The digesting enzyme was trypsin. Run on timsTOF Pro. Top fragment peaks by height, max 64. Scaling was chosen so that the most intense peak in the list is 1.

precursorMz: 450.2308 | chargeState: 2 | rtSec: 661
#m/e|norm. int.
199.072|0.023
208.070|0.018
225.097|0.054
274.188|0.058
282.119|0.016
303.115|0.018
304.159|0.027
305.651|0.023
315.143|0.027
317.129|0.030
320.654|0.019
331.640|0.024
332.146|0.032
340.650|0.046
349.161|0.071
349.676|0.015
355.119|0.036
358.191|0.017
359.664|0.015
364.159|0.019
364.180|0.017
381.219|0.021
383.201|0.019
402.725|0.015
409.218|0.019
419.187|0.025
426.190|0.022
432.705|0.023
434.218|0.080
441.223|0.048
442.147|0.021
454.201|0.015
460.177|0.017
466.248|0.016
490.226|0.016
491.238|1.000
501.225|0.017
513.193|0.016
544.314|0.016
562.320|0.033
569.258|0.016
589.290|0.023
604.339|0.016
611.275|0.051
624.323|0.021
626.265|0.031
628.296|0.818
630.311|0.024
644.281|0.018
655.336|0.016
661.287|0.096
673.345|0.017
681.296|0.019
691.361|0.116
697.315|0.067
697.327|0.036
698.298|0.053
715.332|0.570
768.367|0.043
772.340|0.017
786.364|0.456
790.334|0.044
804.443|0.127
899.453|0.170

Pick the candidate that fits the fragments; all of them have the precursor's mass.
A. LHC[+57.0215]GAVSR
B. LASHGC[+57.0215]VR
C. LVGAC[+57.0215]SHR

Answer: B
Count the b and y ions that match: 1 for A, 8 for B and 1 for C.

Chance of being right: 99%
Marked peaks: 225.097 SH internal | 274.188 y2 | 282.119 SHG internal | 317.129 GC[+57.0215]V internal | 349.161 y6-H2O++ | 355.119 HGC[+57.0215] internal | 409.218 b4 | 434.218 y3 | 441.223 parent-H2O++ | 442.147 SHGC[+57.0215] internal | 491.238 y4 | 611.275 y5-NH3 | 626.265 b6 | 628.296 y5 | 697.315 y6-H2O | 698.298 y6-NH3 | 715.332 y6 | 768.367 y7-H2O | 786.364 y7 | 899.453 parent